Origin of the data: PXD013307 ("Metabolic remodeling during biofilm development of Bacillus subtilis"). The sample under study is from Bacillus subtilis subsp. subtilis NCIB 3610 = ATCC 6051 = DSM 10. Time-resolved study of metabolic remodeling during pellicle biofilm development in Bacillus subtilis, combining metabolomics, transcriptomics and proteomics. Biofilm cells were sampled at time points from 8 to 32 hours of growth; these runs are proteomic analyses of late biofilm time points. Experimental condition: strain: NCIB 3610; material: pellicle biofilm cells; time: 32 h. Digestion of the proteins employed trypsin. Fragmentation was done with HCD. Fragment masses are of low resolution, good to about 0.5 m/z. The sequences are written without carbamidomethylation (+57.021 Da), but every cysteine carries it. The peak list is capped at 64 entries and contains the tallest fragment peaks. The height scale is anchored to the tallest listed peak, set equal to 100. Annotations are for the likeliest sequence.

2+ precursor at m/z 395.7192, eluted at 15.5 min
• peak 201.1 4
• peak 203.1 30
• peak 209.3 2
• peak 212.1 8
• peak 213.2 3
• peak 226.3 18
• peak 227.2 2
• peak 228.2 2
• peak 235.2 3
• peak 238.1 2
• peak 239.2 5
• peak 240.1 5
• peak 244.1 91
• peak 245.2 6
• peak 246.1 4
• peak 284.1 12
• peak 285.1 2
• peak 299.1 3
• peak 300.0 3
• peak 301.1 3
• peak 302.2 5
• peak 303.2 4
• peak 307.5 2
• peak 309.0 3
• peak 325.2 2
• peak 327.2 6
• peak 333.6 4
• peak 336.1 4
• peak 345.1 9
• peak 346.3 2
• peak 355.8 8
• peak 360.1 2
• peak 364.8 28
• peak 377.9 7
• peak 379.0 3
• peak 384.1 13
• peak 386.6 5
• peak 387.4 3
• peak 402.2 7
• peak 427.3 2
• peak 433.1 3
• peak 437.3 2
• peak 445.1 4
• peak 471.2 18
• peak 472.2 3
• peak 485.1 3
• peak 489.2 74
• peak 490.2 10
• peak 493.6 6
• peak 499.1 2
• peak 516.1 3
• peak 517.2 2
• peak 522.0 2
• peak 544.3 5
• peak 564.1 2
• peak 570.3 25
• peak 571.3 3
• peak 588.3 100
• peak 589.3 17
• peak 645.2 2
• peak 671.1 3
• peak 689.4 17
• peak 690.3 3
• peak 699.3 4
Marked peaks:
- y2, 244.1
- y3, 345.1
- y4, 402.2
- y5, 489.2
- y6, 588.3
- y7, 689.4
- b2, 203.1
- b3, 302.2
- y3-H2O, 327.2
- y4-H2O, 384.1
- y5-H2O, 471.2
- y6-H2O, 570.3
- b3-H2O, 284.1
- y5 13C, 490.2
- y6 13C, 589.3
- y7 13C, 690.3
Best match: TTVSGTPK
Probability correct: 0.99
Alternative assignments: none
Modified residues: none
Chemical formula: C33H59N9O13
Mass error: +0.8 ppm
Explained intensity: 68%
Bond coverage: 6 of 7
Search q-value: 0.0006
Protein: Fe(3+)-citrate-binding protein YfmC (yfmC, O34348)
Protein positions: 52-59
Protein's organism: Bacillus subtilis
Precursor neutral mass: 789.424 Da